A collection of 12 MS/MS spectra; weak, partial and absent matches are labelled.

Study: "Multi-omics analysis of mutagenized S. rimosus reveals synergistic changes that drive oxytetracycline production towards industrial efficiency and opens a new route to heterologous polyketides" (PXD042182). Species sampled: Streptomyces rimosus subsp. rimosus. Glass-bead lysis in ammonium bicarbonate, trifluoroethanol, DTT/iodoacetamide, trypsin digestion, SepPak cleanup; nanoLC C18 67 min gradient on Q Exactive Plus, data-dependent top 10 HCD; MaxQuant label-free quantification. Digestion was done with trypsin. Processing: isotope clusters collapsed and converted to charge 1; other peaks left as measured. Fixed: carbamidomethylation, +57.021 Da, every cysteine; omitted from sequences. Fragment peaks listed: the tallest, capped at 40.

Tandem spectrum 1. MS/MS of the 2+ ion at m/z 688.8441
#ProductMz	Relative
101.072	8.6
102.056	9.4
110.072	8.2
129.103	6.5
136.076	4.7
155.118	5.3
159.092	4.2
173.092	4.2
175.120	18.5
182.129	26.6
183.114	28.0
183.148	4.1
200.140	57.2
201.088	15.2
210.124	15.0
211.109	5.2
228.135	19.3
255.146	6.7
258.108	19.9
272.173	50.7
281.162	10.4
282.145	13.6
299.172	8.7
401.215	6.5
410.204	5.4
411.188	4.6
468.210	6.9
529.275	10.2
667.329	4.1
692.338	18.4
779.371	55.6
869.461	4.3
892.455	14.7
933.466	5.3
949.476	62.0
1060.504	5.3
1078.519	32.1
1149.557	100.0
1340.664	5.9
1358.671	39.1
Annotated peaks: y_1 +R (175.12), y_2 +P (272.17), y_3 +E (401.22), y_4 +Q (529.28), y_5 +Y (692.34), y_6 +S (779.37), y_7 +L (892.46), y_8 +G (949.48), y_9 +E (1078.52), y_10 +A (1149.56), b_2 +QV (228.14), b_3 +A (299.17), y_2-17 (255.15), y_9-18 (1060.50), b_2-18 (210.12), b_2-17 (211.11), b_3-18 (281.16), b_3-17 (282.15), b_4-18 (410.20), b_4-17 (411.19), b_5-17 (468.21), a_1 (101.07), a_2 (200.14), internal AE-28 (173.09), internal AE (201.09), internal QE (258.11), E immonium (102.06), Y immonium (136.08)
Top candidate: QVAEGLSYQEPR [99%]
Modifications: none; Chemical formula: C59H93N17O21; Calculated monoisotopic mass: 1375.6732 Da; Precursor mass error: +0.3 ppm; From protein: Phenolphthiocerol synthesis polyketide synthase type I Pks15/1 (SRIMR7_01755, A0ABY3YSW9)

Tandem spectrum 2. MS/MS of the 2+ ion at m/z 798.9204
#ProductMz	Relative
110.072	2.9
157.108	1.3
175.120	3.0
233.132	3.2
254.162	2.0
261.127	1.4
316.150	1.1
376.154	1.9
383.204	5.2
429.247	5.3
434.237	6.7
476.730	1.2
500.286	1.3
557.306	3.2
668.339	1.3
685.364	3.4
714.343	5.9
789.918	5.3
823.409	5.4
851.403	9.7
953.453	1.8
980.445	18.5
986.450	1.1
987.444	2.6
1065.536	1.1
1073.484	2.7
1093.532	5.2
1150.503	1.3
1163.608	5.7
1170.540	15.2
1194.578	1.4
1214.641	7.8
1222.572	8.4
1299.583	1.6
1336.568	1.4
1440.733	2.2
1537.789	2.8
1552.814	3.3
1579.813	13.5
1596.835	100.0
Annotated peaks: y_1 +R (175.12), y_4 +TTG (434.24), y_12 (1214.64), y_14 +PE (1440.73), b_2 +RP (254.16), b_3 +E (383.20), b_11 (1163.61), y_1-18 (157.11), parent-18^2+ (789.92), parent (1596.84)
Top candidate: RPEPPGTTVIDTTGR [90%]
Modifications: none; Chemical formula: C67H113N21O24; Calculated monoisotopic mass: 1595.8267 Da; Precursor mass error: -0.3 ppm; From protein: ATP-binding protein (SRIMR7_37945, A0ABY3ZCD8)

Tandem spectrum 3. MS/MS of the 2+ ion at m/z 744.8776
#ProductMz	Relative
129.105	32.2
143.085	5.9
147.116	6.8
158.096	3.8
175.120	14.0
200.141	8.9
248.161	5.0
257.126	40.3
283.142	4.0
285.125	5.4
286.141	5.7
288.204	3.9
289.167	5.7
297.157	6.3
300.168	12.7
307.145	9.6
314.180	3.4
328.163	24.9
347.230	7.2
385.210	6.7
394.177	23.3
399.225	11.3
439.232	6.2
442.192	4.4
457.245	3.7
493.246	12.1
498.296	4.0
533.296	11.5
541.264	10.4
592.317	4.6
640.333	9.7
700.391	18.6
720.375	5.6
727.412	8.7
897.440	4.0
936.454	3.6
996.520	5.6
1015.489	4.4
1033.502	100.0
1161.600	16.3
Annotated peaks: y_1 +K (147.12), y_2 +C (307.15), y_3 +S (394.18), y_4 +V (493.25), y_5 +V (592.32), y_6 +Q (720.38), y_8 +TD (936.45), y_9 +P (1033.50), y_10 +K (1161.60), b_2 +AA (143.09), b_3 +N (257.13), b_4 +A (328.16), b_9 (897.44), b_10 +V (996.52), y_9-18 (1015.49), b_5-17 (439.23), a_4 (300.17), internal AK (200.14), internal PTDQ (442.19), internal PTDQV (541.26), internal PTDQVV (640.33)
Top candidate: AANAKPTDQVVSCK [99%]
Modifications: only the fixed ones; Chemical formula: C61H105N19O22S; Calculated monoisotopic mass: 1487.7402 Da; Precursor mass error: +0.3 ppm; From protein: Protein translocase subunit SecD (secD, A0ABY3ZA68)

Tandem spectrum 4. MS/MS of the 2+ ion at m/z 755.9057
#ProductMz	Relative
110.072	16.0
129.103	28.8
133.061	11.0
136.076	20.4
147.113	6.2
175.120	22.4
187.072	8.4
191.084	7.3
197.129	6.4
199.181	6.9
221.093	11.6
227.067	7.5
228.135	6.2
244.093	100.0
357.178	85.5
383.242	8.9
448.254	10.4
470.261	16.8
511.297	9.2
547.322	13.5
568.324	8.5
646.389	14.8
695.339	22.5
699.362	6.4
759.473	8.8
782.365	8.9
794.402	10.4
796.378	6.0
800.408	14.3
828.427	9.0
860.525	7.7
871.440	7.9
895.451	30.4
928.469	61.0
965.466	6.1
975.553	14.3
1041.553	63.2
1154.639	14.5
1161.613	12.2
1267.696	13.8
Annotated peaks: y_1 +K (147.11), y_3 +HV (383.24), y_4 +Q (511.30), y_5 +G (568.32), y_6 +M (699.36), y_7 +T (800.41), y_8 +A (871.44), y_9 +G (928.47), y_10 +L (1041.55), y_11 +I (1154.64), b_2 +DQ (244.09), b_3 +L (357.18), b_4 +I (470.26), y_1-18 (129.10), b_2-17 (227.07), H immonium (110.07)
Top candidate: DQLILGATMGQHVK [99%]
Modifications: none; Chemical formula: C65H111N19O20S; Calculated monoisotopic mass: 1509.7973 Da; Precursor mass error: -0.3 ppm; From protein: D-alanyl-D-alanine carboxypeptidase DacF (dacF, A0ABY3Z4N3)

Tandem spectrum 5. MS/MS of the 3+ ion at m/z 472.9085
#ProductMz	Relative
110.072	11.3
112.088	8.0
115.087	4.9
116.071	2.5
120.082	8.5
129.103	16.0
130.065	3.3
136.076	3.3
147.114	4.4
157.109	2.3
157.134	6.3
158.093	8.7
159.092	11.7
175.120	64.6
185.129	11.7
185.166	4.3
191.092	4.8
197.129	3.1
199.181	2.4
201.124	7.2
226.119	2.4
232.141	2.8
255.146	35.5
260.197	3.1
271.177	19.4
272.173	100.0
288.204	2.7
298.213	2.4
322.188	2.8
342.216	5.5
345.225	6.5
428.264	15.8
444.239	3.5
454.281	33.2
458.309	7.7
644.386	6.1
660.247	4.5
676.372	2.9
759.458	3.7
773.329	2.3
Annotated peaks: y_1 +R (175.12), y_2 +G (232.14), y_3 +L (345.23), y_4 +L (458.31), y_5 +W (644.39), b_6 (660.25), b_7 +I (773.33), y_1-18 (157.11), y_1-17 (158.09), b_2-18 (226.12), R-17 immonium (112.09), W immonium (159.09)
Top candidate: KDEDGDIWLLGR [99%]
Modifications: none; Chemical formula: C62H97N17O21; Calculated monoisotopic mass: 1415.7045 Da; Precursor mass error: -0.6 ppm; From protein: Acetyl-coenzyme A synthetase (acsA2, A0ABY3Z215)

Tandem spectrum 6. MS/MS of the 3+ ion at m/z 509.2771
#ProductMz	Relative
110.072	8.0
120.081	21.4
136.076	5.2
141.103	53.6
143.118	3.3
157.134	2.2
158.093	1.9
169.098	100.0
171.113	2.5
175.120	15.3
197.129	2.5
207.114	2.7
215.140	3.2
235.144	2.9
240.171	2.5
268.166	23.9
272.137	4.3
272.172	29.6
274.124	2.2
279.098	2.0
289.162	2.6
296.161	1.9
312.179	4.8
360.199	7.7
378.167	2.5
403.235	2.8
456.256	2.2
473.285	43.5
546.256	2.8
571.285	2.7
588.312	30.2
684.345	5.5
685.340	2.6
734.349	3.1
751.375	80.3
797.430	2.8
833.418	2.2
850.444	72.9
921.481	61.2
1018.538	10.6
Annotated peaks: y_1 +R (175.12), y_2 +P (272.17), y_1-17 (158.09), a_2 (207.11), H immonium (110.07), F immonium (120.08)
Top candidate: FSTVHLGGLNLDPR [50%]; or other [50%]

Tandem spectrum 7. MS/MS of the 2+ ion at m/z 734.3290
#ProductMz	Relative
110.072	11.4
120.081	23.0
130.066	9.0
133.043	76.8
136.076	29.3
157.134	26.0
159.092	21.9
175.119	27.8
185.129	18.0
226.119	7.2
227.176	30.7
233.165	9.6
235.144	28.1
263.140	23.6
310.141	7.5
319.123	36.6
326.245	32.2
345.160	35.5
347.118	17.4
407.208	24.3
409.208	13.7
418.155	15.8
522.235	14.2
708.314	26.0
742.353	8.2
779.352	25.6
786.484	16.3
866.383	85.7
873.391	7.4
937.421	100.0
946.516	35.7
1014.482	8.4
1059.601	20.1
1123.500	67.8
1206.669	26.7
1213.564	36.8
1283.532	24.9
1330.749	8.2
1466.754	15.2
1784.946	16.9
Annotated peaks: y_1 +R (175.12), y_3 +MT (407.21), y_4 +D (522.24), y_5 +W (708.31), y_6 +A (779.35), y_7 +S (866.38), y_8 +A (937.42), y_9 +W (1123.50), y_10 +C (1283.53), b_2 +AL (185.13), b_3 +C (345.16), a_2 (157.13), internal CW-28 (319.12), internal CW (347.12), internal CWA (418.16), C(cam) immonium (133.04), W immonium (159.09)
Top candidate: ALCWASAWDMTR [99%]
Modifications: only the fixed ones; Chemical formula: C64H94N18O18S2; Calculated monoisotopic mass: 1466.6435 Da; Precursor mass error: -0.0 ppm; From protein: Aminopeptidase N (pepN5, A0ABY3Z653)

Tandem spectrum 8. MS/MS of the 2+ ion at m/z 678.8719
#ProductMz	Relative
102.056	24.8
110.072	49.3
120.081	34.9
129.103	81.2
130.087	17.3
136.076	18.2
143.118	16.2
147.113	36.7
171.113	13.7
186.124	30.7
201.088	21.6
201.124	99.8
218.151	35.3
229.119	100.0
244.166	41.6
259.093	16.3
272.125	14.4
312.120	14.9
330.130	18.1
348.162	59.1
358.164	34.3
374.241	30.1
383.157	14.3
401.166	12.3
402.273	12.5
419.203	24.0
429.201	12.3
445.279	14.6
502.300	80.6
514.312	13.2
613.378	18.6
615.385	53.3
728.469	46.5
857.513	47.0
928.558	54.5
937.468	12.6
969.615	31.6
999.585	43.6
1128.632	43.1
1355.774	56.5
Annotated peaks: y_1 +K (147.11), y_2 +A (218.15), y_4 +GV (374.24), y_5 +A (445.28), y_6 +G (502.30), y_7 +L (615.39), y_8 +L (728.47), y_9 +E (857.51), y_10 +A (928.56), y_11 +A (999.59), y_12 +E (1128.63), b_2 +VE (229.12), b_3 +E (358.16), b_4 +A (429.20), y_1-18 (129.10), y_1-17 (130.09), a_2 (201.12), internal LG-28 (143.12), internal LG (171.11), internal EA (201.09), internal EE (259.09), internal EAA (272.13), internal EEA-18 (312.12), internal EEA (330.13), internal EEAA (401.17), E immonium (102.06)
Top candidate: VEEAAELLGAGVAK [99%]
Modifications: none; Chemical formula: C59H101N15O21; Calculated monoisotopic mass: 1355.7296 Da; Precursor mass error: -0.3 ppm; From protein: Thiamine pyrophosphate-containing protein YdaP (ydaP, A0ABY3YWH3)

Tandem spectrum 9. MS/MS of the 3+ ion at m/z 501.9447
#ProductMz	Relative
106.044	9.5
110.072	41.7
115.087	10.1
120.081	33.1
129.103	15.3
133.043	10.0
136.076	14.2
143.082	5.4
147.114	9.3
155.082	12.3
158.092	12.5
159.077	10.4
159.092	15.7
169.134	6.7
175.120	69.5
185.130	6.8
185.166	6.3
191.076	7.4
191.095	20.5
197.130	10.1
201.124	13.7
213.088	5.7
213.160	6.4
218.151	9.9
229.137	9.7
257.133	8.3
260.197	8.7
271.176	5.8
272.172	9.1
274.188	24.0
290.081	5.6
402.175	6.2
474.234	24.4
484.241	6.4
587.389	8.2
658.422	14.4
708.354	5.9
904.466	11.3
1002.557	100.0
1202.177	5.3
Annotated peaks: y_1 +R (175.12), y_5 (587.39), y_6 +A (658.42), b_2 +SL (201.12), y_1-17 (158.09), y_2-17 (271.18), C(cam) immonium (133.04)
Top candidate: SLCETALAASLVLR [90%]
Modifications: only the fixed ones; Chemical formula: C64H114N18O21S; Calculated monoisotopic mass: 1502.8127 Da; Precursor mass error: -0.3 ppm; From protein: DUF6895 domain-containing protein (SRIMR7_36805, A0ABY3ZC97)

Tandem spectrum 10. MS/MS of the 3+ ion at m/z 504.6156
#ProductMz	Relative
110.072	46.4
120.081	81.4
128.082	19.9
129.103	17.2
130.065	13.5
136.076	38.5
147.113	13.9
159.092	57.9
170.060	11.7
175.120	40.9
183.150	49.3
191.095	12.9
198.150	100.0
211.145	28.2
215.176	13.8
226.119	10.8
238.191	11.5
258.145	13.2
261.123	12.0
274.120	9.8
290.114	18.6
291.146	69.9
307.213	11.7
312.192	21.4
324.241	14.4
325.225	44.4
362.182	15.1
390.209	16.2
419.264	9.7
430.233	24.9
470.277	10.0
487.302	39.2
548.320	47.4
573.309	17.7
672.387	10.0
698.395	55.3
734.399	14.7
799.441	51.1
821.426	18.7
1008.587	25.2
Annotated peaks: y_1 +R (175.12), y_5 (573.31), y_6 +V (672.39), W immonium (159.09)
Top candidate: LAWAEVVAVGQNVR [60%]; or other [40%]

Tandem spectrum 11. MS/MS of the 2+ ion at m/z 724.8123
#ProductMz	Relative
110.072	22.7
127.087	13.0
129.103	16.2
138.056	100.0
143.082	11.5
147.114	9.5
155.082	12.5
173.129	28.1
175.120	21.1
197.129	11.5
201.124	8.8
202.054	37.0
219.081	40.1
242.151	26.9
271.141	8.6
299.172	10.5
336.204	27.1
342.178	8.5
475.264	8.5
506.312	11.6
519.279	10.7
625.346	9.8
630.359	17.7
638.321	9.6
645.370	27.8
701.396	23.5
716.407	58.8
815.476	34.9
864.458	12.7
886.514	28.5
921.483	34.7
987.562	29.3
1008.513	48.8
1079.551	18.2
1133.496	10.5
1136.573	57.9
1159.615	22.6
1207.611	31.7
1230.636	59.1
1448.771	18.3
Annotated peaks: y_1 +K (147.11), y_5 (638.32), y_9 (1133.50), b_2 +AM[+15.9949] (219.08), y_1-18 (129.10), b_2-64 (155.08)
Top candidate: AM[+15.9949]PSMNYSFQEK [90%]
Modifications: oxidation on M2; Chemical formula: C62H93N15O21S2; Calculated monoisotopic mass: 1447.6112 Da; Precursor mass error: -0.8 ppm; From protein: Multifunctional 2-oxoglutarate metabolism enzyme (kgd, A0ABY3YYC2)

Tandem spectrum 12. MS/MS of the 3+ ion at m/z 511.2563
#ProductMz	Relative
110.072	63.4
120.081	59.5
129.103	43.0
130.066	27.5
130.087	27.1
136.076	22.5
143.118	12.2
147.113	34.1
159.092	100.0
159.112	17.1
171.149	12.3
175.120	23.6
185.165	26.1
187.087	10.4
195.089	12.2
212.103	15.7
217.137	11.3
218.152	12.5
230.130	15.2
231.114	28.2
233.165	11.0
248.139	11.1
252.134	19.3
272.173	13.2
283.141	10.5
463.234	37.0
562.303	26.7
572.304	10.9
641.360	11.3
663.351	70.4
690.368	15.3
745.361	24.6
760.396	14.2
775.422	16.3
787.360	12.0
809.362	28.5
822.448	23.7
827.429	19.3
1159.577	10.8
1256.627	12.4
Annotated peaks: y_1 +K (147.11), y_6 (690.37), y_7 +H (827.43), y_10 +NAF (1159.58), y_1-18 (129.10), y_1-17 (130.09), a_2 (248.14), internal PNA (283.14), H immonium (110.07), F immonium (120.08)
Top candidate: QFPNAFHATELEK [90%]
Modifications: none; Chemical formula: C70H102N18O21; Calculated monoisotopic mass: 1530.7467 Da; Precursor mass error: +0.2 ppm; From protein: Streptothricin hydrolase (sttH1, A0ABY3YRW1)